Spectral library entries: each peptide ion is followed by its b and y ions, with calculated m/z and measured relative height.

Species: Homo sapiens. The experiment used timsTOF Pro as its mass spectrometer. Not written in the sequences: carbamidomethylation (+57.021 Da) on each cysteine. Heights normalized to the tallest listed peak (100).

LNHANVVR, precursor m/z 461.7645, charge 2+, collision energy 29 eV
-----
695.3947:100 "y6"
809.4377:64 "y7"
487.2987:62 "y4"
373.2558:58 "y3"
558.3358:49 "y5"
649.3416:39 "b6"
748.4100:33 "b7"
365.1932:21 "b3"
-----

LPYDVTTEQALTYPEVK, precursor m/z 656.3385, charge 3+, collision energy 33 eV
-----
690.3563:100 "y12++"
736.3876:100 "y6"
472.2766:67 "y4"
375.2238:60 "y3"
689.3505:57 "b6"
849.4716:57 "y7"
919.4407:57 "b8"
1048.5674:57 "y9"
920.5088:51 "y8"
489.2344:45 "b4"
588.3028:40 "b5"
635.3399:39 "y5"
589.3086:11 "y10++"
-----

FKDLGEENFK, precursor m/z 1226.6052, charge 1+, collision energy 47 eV
-----
819.3883:100 "b7"
951.4418:66 "y8"
836.4149:49 "y7"
537.2667:40 "y4"
690.3457:39 "b6"
1080.4996:31 "b9"
-----